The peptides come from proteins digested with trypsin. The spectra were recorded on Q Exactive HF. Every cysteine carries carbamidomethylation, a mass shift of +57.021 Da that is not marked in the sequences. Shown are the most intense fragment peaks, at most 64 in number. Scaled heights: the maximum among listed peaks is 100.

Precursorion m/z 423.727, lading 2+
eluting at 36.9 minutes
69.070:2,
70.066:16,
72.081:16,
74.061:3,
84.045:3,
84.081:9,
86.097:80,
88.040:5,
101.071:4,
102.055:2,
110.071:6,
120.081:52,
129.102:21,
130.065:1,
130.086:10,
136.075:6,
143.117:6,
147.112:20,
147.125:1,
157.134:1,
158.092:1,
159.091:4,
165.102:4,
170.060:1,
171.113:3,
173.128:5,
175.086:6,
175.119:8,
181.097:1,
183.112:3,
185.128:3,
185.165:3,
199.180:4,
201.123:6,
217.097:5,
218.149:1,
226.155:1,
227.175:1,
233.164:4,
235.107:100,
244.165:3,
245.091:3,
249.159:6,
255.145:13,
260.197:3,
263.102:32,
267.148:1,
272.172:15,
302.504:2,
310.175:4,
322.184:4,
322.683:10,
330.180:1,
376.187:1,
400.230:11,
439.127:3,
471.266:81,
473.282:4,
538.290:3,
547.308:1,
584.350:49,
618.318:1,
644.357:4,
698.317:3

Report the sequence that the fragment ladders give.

The neutral mass of the precursor (m/z 423.727, 2+) is 845.439 Da.

y-ion ladder, read starting at the C-terminus, from H2O plus a proton (19.018):
y1 175.119: +156.101 = R
y2 272.172: +97.053 = P
y3 400.230: +128.058 = Q
y4 471.266: +71.036 = A
y5 584.350: +113.084 = L/I
MH+ minus the last y ion: 262.10 = a gap that could be D + F, or M + M

Here is the b series, read from the N-terminus and starting from a proton (1.007):
b2 263.102: +262.095 = a gap that could be D + F, or M + M
b3 376.187: +113.085 = L/I

Partial sequence: (262.095 Da)LAQPR. Read L as L or I.

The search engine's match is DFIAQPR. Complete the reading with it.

262.095: DF, 262.095 by calculation
Whole peptide: calculated 845.440 Da, measured 845.439.

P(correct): 98%
Peak labels:
235.107	a2
471.266	y4
86.097	immonium L/I
120.081	immonium F
584.350	y5
263.102	b2
70.066	immonium P
272.172	y2
255.145	y2-NH3
400.230	y3
175.119	y1
88.040	a1
101.071	immonium Q
185.128	int. IA
245.091	b2-H2O
84.045	immonium Q-NH3
376.187	b3
157.134	int. IA-CO
158.092	y1-NH3